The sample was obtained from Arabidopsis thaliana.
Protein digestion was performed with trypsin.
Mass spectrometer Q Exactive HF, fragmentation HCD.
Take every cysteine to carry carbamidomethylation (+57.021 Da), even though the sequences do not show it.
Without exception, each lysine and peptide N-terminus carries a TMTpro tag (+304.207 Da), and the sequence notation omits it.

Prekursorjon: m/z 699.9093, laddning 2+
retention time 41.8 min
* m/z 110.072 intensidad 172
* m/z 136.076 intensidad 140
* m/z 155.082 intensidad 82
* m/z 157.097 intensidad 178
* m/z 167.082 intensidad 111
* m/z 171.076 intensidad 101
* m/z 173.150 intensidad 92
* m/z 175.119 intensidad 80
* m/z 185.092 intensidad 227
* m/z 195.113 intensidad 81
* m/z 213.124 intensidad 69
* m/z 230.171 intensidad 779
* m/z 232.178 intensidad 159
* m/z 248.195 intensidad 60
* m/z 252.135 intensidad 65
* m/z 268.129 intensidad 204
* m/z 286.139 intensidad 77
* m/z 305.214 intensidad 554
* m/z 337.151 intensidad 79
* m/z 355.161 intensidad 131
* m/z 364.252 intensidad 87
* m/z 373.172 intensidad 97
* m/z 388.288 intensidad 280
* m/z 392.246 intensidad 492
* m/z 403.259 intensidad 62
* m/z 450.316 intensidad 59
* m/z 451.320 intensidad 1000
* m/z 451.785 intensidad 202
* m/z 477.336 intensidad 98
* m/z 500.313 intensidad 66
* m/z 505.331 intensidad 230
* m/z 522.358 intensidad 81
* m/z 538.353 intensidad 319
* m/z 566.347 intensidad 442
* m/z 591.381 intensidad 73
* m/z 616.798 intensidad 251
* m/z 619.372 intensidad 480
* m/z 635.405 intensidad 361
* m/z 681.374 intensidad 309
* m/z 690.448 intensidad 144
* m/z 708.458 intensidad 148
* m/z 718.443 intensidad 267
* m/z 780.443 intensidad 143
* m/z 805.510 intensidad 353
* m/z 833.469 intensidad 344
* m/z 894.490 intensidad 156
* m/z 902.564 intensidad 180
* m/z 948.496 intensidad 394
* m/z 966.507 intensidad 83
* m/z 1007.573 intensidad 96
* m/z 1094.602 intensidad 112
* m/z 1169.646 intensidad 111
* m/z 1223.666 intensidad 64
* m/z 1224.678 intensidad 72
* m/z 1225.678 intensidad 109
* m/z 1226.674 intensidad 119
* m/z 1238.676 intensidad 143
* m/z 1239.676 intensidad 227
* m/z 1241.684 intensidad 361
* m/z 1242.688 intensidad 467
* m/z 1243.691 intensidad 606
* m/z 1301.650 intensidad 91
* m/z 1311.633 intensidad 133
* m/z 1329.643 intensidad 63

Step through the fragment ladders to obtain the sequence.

A precursor at m/z 699.9093 with charge 2+ means a neutral mass of 1397.804 Da.

y series read C-terminus first; origin at water plus a proton (19.018):
y1 451.320: +432.302 = K(+304.21)
y2 566.347: +115.027 = D
y3 681.374: +115.027 = D
y4 780.443: +99.069 = V
y5 894.490: +114.047 = N
y6 1007.573: +113.083 = L/I
Whole peptide (MH+) minus the last y ion: 391.24 = S with the terminal +304.21

b series (read from the N-terminus; start 1.007, a proton):
b1 392.246: +391.239 = S with the terminal +304.21
b2 505.331: +113.085 = L/I
b3 619.372: +114.041 = N
b4 718.443: +99.071 = V
b5 833.469: +115.026 = D
b6 948.496: +115.027 = D
Beyond the last b ion, up to the whole peptide (MH+, less water): 432.30 = K(+304.21)

Match: SLNVDDK, calculated mass 1397.801 Da. These steps cannot tell L from I.

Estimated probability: 0.99
Fragment matches: 305.21 is whole tag, 364.25 is a1+, 392.25 is b1+, 451.32 is y1+, 477.34 is a2+, 505.33 is b2+, 566.35 is y2+, 591.38 is a3+, 619.37 is b3+, 681.37 is y3+, 690.45 is a4+, 718.44 is b4+, 780.44 is y4+, 833.47 is b5+, 894.49 is y5+, 948.50 is b6+, 1007.57 is y6+